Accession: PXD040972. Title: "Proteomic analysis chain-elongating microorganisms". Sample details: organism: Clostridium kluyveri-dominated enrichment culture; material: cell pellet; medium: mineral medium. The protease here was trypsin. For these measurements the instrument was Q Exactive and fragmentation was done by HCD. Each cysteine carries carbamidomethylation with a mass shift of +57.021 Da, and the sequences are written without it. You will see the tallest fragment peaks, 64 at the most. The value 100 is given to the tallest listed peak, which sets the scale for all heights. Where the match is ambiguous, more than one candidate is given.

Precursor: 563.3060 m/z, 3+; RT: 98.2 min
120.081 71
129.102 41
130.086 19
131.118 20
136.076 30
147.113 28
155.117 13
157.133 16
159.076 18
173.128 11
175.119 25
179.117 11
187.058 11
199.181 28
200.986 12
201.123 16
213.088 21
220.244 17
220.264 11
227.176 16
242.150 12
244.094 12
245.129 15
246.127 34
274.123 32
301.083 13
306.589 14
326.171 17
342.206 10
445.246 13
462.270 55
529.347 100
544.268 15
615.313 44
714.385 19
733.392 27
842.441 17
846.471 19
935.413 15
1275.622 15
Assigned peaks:
120.081	b3-H2O++
129.102	y1-H2O
130.086	y1-NH3
147.113	y1
544.268	b6
615.313	b7
714.385	b8
733.392	y6
842.441	b9
846.471	y7
Sequence: KGAATN[Deamidated]AVQIAECLIK (probable, 85%)
Molecular formula: C72H126N20O24S | Theoretical neutral mass: 1686.8975 Da | Error: -0.8 ppm | Cleavages seen: 6 of 15 | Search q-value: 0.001 | Observed mass: 1686.896 Da | Order not fixed by the main ion series: K1-N6, A11-I15